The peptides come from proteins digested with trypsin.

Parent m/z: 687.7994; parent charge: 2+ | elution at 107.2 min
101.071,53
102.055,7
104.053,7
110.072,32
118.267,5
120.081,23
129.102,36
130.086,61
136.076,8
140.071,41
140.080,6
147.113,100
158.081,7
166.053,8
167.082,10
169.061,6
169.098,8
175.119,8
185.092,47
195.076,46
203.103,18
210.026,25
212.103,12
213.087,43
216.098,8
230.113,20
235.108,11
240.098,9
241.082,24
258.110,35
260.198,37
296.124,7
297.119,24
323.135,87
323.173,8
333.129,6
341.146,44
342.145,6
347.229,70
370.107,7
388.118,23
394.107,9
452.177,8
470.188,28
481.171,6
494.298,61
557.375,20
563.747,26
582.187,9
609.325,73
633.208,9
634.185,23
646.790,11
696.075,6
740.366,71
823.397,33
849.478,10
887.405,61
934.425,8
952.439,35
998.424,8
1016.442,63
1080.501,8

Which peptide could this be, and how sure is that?
ETQEM(ox)MDFSIK (highly likely)

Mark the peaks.
147.113: y1 | 609.325: y5 | 740.366: y6 | 347.229: y3 | 1016.442: y8 | 494.298: y4 | 130.086: y1-NH3 | 887.405: y7 | 101.071: immonium Q | 341.146: b3-H2O | 213.087: b2-H2O | 260.198: y2 | 129.102: y1-H2O | 952.439: y8-CH4SO | 258.110: QE internal | 470.188: b4-H2O | 563.747: y9-H2O++ | 120.081: immonium F | 230.113: TQ internal | 203.103: a2 | 212.103: TQ-H2O internal | 235.108: FS internal | 240.098: QE-H2O internal | 1080.501: y9-CH4SO | 102.055: a1 | 104.053: immonium M